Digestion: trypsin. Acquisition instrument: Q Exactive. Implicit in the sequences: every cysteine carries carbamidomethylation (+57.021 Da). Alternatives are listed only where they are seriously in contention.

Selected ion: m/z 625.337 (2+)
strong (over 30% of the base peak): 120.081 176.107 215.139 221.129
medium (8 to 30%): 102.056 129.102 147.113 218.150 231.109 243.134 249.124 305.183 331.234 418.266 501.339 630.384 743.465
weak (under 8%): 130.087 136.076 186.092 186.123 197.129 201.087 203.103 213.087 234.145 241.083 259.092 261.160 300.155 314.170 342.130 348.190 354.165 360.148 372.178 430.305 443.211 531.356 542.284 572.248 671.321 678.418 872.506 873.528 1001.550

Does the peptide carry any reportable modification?
No modifications to list.

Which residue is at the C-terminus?
Lysine [K].

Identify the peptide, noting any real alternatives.
FTEELEAVLAK (near certain, 99%)

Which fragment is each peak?
y1+ = 147.113; y2+ = 218.150; y3+ = 331.234; y4+ = 430.305; y5+ = 501.339; y6+ = 630.384; y7+ = 743.465; y8+ = 872.506; y9+ = 1001.550; b2+ = 249.124; y1-H2O+ = 129.102; y1-NH3+ = 130.087; a2+ = 221.129; internal-EA = 201.087; internal-EE-H2O = 241.083; internal-EE = 259.092; internal-EAV = 300.155; internal-LEA = 314.170; internal-ELEA = 443.211; imm(E) = 102.056; imm(F) = 120.081
Probably co-isolated: LEETVFIIASK [z=2] - y2+ = 234.145; b2+ = 243.134; y3+ = 305.183; b3+ = 372.178; y4+ = 418.266; y6+ = 678.418